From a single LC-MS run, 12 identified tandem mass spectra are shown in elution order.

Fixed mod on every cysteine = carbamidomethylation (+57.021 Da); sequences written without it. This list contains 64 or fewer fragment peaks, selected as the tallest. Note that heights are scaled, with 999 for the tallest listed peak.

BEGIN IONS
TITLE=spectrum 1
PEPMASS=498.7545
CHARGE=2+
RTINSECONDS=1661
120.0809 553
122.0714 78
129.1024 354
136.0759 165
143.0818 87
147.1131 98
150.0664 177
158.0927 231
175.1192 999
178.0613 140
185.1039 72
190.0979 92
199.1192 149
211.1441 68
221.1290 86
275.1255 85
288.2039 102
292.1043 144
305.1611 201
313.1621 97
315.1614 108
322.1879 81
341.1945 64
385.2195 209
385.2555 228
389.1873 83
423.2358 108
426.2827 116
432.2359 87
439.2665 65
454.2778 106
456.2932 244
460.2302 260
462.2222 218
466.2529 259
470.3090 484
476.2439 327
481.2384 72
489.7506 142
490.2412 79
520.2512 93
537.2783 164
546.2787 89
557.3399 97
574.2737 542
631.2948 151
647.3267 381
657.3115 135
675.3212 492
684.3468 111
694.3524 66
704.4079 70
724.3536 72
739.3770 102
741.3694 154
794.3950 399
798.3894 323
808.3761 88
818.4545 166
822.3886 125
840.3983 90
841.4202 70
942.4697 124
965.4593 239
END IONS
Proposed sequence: (+42.01)-RGGFNTFR
Probability correct: 0.99
Modified residues: acetylation on the N-terminus
Organism: Homo sapiens
Matched peaks:
  175.12 y1
  120.08 imm(F)
  574.27 b5
  675.32 b6
  794.40 a7
  647.33 a6
  798.39 y7
  460.23 b4
  158.09 y1-NH3
  305.16 y2-NH3
  537.28 y4
  741.37 y6
  199.12 b1
  489.75 prec-H2O(2+)
  657.31 b6-H2O
  822.39 b7
  684.35 y5
  423.24 y3
  313.16 b3
  520.25 y4-NH3
  546.28 a5
  432.24 a4
  322.19 y2
  490.24 prec-NH3(2+)

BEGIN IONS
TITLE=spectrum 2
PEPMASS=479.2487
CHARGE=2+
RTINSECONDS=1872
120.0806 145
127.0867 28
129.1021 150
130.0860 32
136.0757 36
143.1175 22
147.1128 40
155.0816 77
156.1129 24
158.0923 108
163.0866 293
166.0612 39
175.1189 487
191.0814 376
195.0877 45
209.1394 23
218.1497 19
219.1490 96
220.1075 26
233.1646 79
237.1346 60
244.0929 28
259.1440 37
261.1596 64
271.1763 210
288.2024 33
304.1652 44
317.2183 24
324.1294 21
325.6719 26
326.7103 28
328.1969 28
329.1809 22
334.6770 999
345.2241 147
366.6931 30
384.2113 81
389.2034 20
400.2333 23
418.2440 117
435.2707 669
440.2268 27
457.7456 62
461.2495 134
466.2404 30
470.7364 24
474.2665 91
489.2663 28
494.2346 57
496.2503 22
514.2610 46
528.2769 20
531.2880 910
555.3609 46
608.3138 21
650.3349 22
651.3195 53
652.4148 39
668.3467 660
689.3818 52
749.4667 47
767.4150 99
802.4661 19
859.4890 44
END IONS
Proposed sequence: (+43.01)-FVHGEGLR
Probability correct: 0.99
Modified residues: carbamylation on the N-terminus
Organism: Homo sapiens
Matched peaks:
  334.68 y6(2+)
  531.29 y5
  668.35 y6
  175.12 y1
  191.08 b1
  163.09 a1
  271.18 y2-NH3
  345.22 y3
  120.08 imm(F)
  158.09 y1-NH3
  767.42 y7
  474.27 y4
  384.21 y7(2+)
  237.13 int(VH)
  651.32 y6-NH3
  514.26 y5-NH3
  195.09 int(HG)
  288.20 y2
  244.09 int(GEG)
  328.20 y3-NH3
  325.67 y6-H2O(2+)
  470.74 prec-NH3(2+)
  209.14 int(VH-CO)
  650.33 y6-H2O
  324.13 int(HGE)

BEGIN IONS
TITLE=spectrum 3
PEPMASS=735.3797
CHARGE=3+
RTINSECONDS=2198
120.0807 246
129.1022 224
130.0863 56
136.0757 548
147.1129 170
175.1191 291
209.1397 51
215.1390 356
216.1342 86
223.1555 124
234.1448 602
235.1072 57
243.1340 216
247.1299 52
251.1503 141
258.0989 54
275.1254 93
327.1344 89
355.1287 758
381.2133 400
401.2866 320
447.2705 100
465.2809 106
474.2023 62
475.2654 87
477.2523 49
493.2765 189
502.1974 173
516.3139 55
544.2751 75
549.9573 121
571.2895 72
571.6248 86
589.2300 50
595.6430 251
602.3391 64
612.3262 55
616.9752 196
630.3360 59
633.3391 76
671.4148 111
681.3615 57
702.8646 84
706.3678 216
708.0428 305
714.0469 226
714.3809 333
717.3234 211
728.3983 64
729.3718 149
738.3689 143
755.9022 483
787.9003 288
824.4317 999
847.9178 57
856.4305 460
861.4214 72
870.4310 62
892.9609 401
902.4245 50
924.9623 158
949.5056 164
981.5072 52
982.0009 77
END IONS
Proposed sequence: EILHHVNQAVRDM(+15.99)EDLLR
Probability correct: 0.90
Modified residues: oxidation on M13
Organism: Homo sapiens
Matched peaks:
  824.43 y14-CH4SO(2+)
  755.90 y13-CH4SO(2+)
  856.43 y14(2+)
  892.96 y15-CH4SO(2+)
  215.14 a2
  714.38 prec-CH4SO(3+) iso1
  401.29 y3
  175.12 y1
  787.90 y13(2+)
  714.05 prec-CH4SO(3+)
  243.13 b2
  706.37 y12-CH4SO(2+)
  616.98 y15(3+)
  493.28 b4
  949.51 y16-CH4SO(2+)
  924.96 y15(2+)
  729.37 prec-H2O(3+)
  738.37 y12(2+)
  465.28 a4
  475.27 b4-H2O
  982.00 y16(2+) iso1
  602.34 a5
  728.40 y6-CH4SO
  630.34 b5
  847.92 y14-NH3(2+)
  516.31 y4
  612.33 b5-H2O
  981.51 y16(2+)
  902.42 b15(2+)
  477.25 b8-H2O(2+)

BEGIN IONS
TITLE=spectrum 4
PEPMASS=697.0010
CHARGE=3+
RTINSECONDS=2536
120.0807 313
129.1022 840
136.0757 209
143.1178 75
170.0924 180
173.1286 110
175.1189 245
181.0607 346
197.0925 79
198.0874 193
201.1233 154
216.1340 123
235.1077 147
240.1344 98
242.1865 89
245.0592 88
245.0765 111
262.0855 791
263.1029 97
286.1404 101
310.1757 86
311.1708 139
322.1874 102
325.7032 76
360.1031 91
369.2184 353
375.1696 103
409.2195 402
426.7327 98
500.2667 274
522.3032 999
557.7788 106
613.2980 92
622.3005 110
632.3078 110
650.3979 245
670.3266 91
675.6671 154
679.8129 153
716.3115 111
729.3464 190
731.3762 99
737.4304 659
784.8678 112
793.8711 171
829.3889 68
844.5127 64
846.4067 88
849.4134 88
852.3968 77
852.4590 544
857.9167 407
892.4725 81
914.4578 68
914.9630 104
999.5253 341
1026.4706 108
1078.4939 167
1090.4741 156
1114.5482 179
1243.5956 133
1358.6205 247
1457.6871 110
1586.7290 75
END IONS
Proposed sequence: NM(+15.99)IKEVDEDFDSKLSFR
Probability correct: 0.99
Modified residues: oxidation on M2
Organism: Homo sapiens
Matched peaks:
  522.30 y4
  262.09 b2
  737.43 y6
  852.46 y7
  857.92 y14(2+)
  409.22 y3
  369.22 y6(2+)
  999.53 y8
  120.08 imm(F)
  500.27 y8(2+)
  1358.62 y11
  650.40 y5
  175.12 y1
  198.09 b2-CH4SO
  729.35 y12(2+)
  1114.55 y9
  793.87 y13(2+)
  1090.47 b9
  675.67 prec-CH4SO(3+)
  201.12 int(LS)
  679.81 y11(2+)
  235.11 int(SF)
  311.17 b3-CH4SO
  1243.60 y10
  216.13 int(SK)
  784.87 y13-H2O(2+)
  245.08 int(DE)
  1457.69 y12
  632.31 b5
  173.13 int(LS-CO)
  622.30 y10(2+)
  1026.47 b9-CH4SO
  557.78 y9(2+)
  914.96 y15(2+) iso1
  375.17 b3
  322.19 y2
  731.38 b6
  426.73 y7(2+)
  263.10 int(DF)
  613.30 y10-H2O(2+)
  360.10 int(DED)
  242.19 int(IK)
  846.41 b7
  245.06 b2-NH3
  325.70 y5(2+)
  1586.73 y13
  914.46 y15(2+)

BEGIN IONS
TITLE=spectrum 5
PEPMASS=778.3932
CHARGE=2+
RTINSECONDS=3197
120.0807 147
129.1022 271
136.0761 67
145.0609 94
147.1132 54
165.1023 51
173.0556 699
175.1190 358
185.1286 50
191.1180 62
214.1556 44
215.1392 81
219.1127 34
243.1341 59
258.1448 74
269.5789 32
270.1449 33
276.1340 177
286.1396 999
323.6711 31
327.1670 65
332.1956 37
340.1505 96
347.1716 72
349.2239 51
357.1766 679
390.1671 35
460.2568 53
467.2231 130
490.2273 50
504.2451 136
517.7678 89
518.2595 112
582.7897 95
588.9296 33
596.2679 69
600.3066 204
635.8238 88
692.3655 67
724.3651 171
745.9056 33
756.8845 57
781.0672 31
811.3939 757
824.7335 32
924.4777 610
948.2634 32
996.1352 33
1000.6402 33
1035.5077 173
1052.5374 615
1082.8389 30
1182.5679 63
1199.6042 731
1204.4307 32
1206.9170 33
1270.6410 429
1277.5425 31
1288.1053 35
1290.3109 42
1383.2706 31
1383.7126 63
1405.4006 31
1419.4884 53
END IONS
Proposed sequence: (+43.01)-ELAFQISKEYER
Probability correct: 0.99
Modified residues: carbamylation on the N-terminus
Matched peaks:
  286.14 b2
  811.39 y6
  1199.60 y9
  173.06 b1
  357.18 b3
  1052.54 y8
  924.48 y7
  1270.64 y10
  175.12 y1
  600.31 y9(2+)
  276.13 int(FQ)
  1035.51 y8-NH3
  724.37 y5
  120.08 imm(F)
  504.25 b4
  467.22 y3
  518.26 y8-NH3(2+)
  145.06 a1
  517.77 y8-H2O(2+)
  635.82 y10(2+)
  258.14 a2
  347.17 int(AFQ)
  596.27 y4
  692.37 y11(2+)
  136.08 imm(Y)
  1182.57 y9-NH3
  191.12 int(AF-CO)
  460.26 int(LAFQ)
  185.13 int(LA)
  332.20 int(LAF)
  219.11 int(AF)

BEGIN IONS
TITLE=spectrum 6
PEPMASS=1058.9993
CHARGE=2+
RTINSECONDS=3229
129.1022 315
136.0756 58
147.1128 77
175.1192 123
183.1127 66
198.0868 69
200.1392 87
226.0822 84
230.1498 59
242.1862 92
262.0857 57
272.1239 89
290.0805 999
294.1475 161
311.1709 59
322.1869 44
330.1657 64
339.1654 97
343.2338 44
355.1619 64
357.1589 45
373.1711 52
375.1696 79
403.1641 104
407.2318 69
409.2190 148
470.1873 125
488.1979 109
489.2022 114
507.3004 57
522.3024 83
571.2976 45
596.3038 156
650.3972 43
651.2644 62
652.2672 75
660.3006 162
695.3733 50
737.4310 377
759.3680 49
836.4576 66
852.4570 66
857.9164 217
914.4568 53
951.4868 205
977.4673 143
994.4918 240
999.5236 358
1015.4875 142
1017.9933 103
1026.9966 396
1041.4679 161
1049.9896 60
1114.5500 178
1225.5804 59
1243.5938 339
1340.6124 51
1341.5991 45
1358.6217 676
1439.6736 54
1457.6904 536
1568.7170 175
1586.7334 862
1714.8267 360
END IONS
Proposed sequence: (+43.01)-N(+0.98)MIKEVDEDFDSKLSFR
Probability correct: 0.99
Modified residues: carbamylation on the N-terminus and deamidation on N1
Organism: Homo sapiens
Matched peaks:
  290.08 b2
  1586.73 y13
  1358.62 y11
  1457.69 y12
  737.43 y6
  1714.83 y14
  999.52 y8
  1243.59 y10
  857.92 y14(2+)
  1114.55 y9
  1568.72 y13-H2O
  660.30 b5
  409.22 y3
  175.12 y1
  403.16 b3
  242.19 int(IK)
  522.30 y4
  375.17 a3
  852.46 y7
  1049.99 prec-H2O(2+)
  1225.58 y10-H2O
  262.09 a2
  1439.67 y12-H2O
  914.46 y15(2+)
  1340.61 y11-H2O
  759.37 b6
  1341.60 y11-NH3
  322.19 y2
  650.40 y5

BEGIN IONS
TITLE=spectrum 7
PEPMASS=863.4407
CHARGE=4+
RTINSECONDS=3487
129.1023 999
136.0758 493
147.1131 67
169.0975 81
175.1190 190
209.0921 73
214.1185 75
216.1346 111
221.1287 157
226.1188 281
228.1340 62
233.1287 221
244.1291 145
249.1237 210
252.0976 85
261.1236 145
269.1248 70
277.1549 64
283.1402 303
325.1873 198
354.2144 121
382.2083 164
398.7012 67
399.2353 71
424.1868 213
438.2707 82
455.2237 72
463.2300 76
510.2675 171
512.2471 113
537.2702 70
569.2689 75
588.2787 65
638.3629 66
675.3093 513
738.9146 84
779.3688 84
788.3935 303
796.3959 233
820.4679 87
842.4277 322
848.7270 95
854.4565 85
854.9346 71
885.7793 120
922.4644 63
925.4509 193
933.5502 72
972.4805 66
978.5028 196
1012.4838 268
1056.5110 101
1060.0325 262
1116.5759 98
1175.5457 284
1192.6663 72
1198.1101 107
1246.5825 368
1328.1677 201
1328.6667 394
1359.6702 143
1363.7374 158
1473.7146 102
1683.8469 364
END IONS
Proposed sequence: (+43.01)-DKPANVQPYYLYGSKPLNIAYSHIYSSYR
Probability correct: 0.99
Modified residues: carbamylation on the N-terminus
Organism: Homo sapiens
Matched peaks:
  675.31 y5
  136.08 imm(Y)
  1328.67 y22(2+) iso1
  1246.58 y10
  1683.85 y14
  842.43 y14(2+)
  283.14 int(PAN)
  788.39 y6
  1175.55 y9
  226.12 int(QP)
  1012.48 y8
  1060.03 y18(2+)
  796.40 b7
  233.13 int(PY-CO)
  424.19 int(PYY)
  1328.17 y22(2+)
  325.19 int(VQP)
  978.50 y17(2+)
  925.45 y7
  175.12 y1
  510.27 int(PANVQ)
  382.21 int(PANV)
  261.12 int(PY)
  1359.67 y11
  885.78 y22(3+)
  512.25 y4
  216.13 int(SK)
  1198.11 y20(2+)
  1473.71 y12
  1056.51 b9
  1116.58 y19(2+)
  779.37 b7-NH3
  438.27 int(PLNI)
  169.10 int(PA)
  463.23 y7(2+)
  214.12 int(NV)
  569.27 b5
  455.22 b4
  537.27 int(PYYL)
  269.12 b2-H2O
  398.70 b7(2+)
  588.28 y9(2+)
  277.15 int(YL)
  228.13 int(VQ)

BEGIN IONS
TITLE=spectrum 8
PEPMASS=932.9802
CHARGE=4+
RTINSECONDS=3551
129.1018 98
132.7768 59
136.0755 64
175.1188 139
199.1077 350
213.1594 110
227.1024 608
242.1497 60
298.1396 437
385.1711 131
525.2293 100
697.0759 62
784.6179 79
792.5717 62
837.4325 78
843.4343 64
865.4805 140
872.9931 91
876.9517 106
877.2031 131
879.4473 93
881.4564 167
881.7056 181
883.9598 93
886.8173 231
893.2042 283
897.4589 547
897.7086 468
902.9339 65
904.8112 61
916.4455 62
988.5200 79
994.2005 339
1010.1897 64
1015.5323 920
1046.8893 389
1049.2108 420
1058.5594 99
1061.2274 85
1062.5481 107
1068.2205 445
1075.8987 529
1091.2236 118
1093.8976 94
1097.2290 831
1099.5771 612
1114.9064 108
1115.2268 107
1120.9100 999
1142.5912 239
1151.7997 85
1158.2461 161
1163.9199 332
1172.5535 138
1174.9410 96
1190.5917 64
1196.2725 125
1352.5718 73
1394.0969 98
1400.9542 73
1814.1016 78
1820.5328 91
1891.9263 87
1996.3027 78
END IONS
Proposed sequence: AAPEASGTPSSDAVSRLEEEM(+15.99)RKLQATVQELQKR
Probability correct: 0.90
Modified residues: oxidation on M21
Organism: Homo sapiens
Matched peaks:
  1120.91 y30(3+)
  1015.53 y26(3+)
  1097.23 y29(3+)
  897.46 y32(4+)
  897.71 y32(4+) iso1
  1068.22 y28(3+)
  298.14 int(APE)
  1049.21 y27(3+)
  1163.92 y31(3+)
  886.82 y22(3+)
  175.12 y1
  385.17 int(PEAS)
  1196.27 y32(3+)
  872.99 y14(2+)

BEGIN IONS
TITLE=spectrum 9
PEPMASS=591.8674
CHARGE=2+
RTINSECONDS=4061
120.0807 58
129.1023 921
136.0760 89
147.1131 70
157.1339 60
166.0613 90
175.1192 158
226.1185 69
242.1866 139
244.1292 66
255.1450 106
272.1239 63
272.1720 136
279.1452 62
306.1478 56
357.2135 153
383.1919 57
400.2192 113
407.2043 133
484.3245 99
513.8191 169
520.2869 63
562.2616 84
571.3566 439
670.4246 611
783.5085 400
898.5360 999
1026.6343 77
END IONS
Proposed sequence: (+43.01)-LKDIVSLVPR
Probability correct: 0.99
Modified residues: carbamylation on the N-terminus
Organism: Homo sapiens
Matched peaks:
  898.54 y8
  129.10 a1
  670.42 y6
  571.36 y5
  783.51 y7
  513.82 y9(2+)
  175.12 y1
  357.21 int(KDI)
  272.17 y2
  400.22 b3
  255.15 y2-NH3
  484.32 y4
  1026.63 y9
  244.13 int(KD)
  383.19 b3-NH3

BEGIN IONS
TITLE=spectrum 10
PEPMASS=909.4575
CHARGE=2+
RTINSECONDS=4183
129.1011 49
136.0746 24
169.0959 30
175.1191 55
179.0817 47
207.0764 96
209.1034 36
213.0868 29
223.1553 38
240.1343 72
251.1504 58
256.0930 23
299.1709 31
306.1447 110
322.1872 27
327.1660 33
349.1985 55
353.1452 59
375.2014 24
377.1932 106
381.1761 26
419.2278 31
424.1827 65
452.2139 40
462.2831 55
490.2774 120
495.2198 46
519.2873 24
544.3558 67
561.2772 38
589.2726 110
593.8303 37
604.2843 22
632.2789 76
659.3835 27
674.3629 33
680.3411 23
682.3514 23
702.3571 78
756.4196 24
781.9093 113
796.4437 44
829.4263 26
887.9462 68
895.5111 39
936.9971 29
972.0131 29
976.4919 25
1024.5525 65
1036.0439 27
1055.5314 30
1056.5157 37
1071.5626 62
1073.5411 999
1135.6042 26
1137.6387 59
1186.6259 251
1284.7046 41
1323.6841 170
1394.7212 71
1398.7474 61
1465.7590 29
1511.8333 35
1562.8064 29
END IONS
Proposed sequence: (+43.01)-PDPAAHLPFFYGSISR
Probability correct: 0.99
Modified residues: carbamylation on the N-terminus
Organism: Homo sapiens
Matched peaks:
  1073.54 y9
  1186.63 y10
  1323.68 y11
  490.28 int(PAAHL)
  781.91 y14(2+)
  377.19 int(PAAH)
  632.28 b6
  240.13 int(PAA)
  1394.72 y12
  424.18 b4
  353.15 b3
  251.15 int(HL)
  175.12 y1
  495.22 b5
  223.16 int(HL-CO)
  1056.52 y9-NH3
  209.10 int(AH)
  1055.53 y9-H2O
  169.10 int(PA)
  1465.76 y13
  1562.81 y14
  213.09 int(DP)
  322.19 int(AHL)
  829.43 y7
  976.49 y8
  519.29 y5
  136.07 imm(Y)
  682.35 y6
  256.09 b2
  604.28 a6

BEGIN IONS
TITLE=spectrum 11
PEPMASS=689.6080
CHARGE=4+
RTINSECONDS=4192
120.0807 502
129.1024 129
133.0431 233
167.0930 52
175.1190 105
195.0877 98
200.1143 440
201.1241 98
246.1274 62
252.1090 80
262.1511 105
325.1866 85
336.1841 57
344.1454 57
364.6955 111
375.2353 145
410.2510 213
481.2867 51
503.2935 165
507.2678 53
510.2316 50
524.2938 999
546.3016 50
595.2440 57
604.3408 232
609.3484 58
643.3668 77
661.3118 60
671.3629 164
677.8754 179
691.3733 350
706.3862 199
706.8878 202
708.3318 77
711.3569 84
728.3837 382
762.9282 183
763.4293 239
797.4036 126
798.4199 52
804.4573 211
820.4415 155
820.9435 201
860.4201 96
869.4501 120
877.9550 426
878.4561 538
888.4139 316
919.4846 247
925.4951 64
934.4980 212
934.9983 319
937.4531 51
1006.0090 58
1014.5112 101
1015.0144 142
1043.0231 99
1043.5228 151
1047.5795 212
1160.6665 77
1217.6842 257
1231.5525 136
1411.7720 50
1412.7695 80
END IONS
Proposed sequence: (+43.01)-RPLNFGCLDDIGHGIKDLSTQLSR
Probability correct: 0.99
Modified residues: carbamylation on the N-terminus
Organism: Homo sapiens
Matched peaks:
  524.29 b4
  878.46 y16(2+) iso1
  120.08 imm(F)
  200.11 b1
  877.96 y16(2+)
  728.38 b6
  691.37 y6
  935.00 y17(2+) iso1
  888.41 b7
  1217.68 y11
  919.48 y8
  763.43 y14(2+) iso1
  133.04 imm(C(cam))
  604.34 y5
  410.25 b3
  934.50 y17(2+)
  1047.58 y9
  804.46 y7
  706.89 y13(2+) iso1
  820.94 y15(2+) iso1
  706.39 y13(2+)
  762.93 y14(2+)
  677.88 y12(2+)
  503.29 y4
  671.36 b5
  820.44 y15(2+)
  1043.52 y19(2+) iso1
  375.24 y3
  1015.01 y18(2+) iso1
  1231.55 b10
  869.45 y16-NH3(2+)
  364.70 b6(2+)
  175.12 y1
  262.15 y2
  1014.51 y18(2+)
  1043.02 y19(2+)
  201.12 int(LS)
  195.09 int(GH)
  860.42 a7
  325.19 int(PLN)
  711.36 b6-NH3
  1412.77 y13 iso1
  252.11 int(GHG)
  1160.67 y10
  643.37 a5
  925.50 y17-H2O(2+)
  609.35 y11(2+)
  344.15 int(LDD)
  336.18 b5(2+)
  507.27 b4-NH3
  167.09 int(GH-CO)
  1411.77 y13

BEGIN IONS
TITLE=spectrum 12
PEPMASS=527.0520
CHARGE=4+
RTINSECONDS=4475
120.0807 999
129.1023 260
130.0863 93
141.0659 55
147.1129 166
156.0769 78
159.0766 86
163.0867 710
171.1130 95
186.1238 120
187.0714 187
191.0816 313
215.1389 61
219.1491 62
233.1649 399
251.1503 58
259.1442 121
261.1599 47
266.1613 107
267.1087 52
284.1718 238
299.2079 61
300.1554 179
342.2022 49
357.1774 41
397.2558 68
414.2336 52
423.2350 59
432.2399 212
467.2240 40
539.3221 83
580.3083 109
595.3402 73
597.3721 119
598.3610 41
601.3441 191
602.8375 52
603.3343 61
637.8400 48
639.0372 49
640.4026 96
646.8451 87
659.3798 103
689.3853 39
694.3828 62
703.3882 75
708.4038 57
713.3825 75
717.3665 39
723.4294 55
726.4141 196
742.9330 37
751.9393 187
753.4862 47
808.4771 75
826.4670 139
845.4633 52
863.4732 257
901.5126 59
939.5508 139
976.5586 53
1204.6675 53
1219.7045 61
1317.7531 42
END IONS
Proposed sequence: (+43.01)-FIGELGKLDLIHESILHK
Probability correct: 0.99
Modified residues: carbamylation on the N-terminus
Organism: Homo sapiens
Matched peaks:
  120.08 imm(F)
  163.09 a1
  191.08 b1
  129.10 y1-H2O
  863.47 y7
  284.17 y2
  432.24 y7(2+)
  726.41 y6
  601.34 y16(3+)
  187.07 int(GE)
  751.94 y13(2+)
  300.16 int(IGE)
  147.11 y1
  186.12 int(GK)
  597.37 y5
  266.16 y2-H2O
  659.38 y11(2+)
  171.11 int(IG)
  130.09 y1-NH3
  159.08 int(GE-CO)
  539.32 y14(3+)
  808.48 y14(2+)
  397.26 y3
  603.33 y10(2+) iso1
  299.21 int(LGK)
  901.51 b8
  423.24 y7-H2O(2+)
  251.15 int(IH)
  708.40 y6-H2O
  723.43 y12(2+)
  1204.67 y10
  976.56 y8
  267.11 int(HE)
  602.84 y10(2+)
  414.23 int(GKLD)
  845.46 y7-H2O
  342.20 int(LDL)
  639.04 y17(3+)
  1317.75 y11
  357.18 int(GELG)
  467.22 int(IHES)
  742.93 y13-H2O(2+)

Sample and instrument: Sample origin: Homo sapiens. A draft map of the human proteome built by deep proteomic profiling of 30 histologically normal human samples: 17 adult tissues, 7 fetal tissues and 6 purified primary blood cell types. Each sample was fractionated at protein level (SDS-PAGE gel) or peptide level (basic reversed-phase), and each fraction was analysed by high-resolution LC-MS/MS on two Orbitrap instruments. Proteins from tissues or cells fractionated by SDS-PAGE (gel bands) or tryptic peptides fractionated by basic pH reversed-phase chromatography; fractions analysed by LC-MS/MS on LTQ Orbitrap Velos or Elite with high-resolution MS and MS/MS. Sample conditions: clinical group: histologically normal; time: adult; material: natural killer cells; extract: basic reversed-phase peptide fractionation; method: basic reversed-phase fractionation, LTQ Orbitrap Elite; fraction: 13. Protease for the digest: trypsin. Peptide fragmentation: HCD.